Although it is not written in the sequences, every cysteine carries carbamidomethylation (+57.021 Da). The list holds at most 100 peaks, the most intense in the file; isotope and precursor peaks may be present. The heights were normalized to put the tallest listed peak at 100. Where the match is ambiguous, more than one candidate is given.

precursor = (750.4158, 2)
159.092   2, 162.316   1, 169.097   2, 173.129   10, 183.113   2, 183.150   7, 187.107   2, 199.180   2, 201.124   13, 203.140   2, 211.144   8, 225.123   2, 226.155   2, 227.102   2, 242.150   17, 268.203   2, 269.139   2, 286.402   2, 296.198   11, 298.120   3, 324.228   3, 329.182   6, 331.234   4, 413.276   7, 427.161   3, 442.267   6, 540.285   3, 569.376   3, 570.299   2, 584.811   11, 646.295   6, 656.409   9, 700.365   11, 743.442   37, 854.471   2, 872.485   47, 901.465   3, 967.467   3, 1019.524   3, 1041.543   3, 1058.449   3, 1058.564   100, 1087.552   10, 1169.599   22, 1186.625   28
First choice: LSIQWESSRPLLA
Estimated probability: 99%
Mass error: +1.8 ppm
Explained intensity: 85%
Backbone bonds with an ion: 9 of 12
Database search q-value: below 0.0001
Protein: Nuclear pore membrane glycoprotein 210 (Nup210, Q9QY81)
Residues: 805-817
Organism: Mus musculus
Assigned peaks: imm. W (159.092); a2 (173.129); b2-18 (183.113); internal PL-28 (183.150); b2 (201.124); y2 (203.140); internal PL (211.144); internal IQ (242.150); b3-18 (296.198); internal PLL (324.228); internal SIQ (329.182); y4 (413.276); b4 (442.267); y5 (569.376); y10-18^2+ (584.811); y6 (656.409); y7 (743.442); y8-18 (854.471); y8 (872.485); y9-17 (1041.543); y9 (1058.564); b9 (1087.552); y10-17 (1169.599); y10 (1186.625)

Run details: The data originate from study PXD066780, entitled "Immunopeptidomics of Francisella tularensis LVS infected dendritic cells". These peptides were analyzed without prior protease digestion. Instrument | Q Exactive.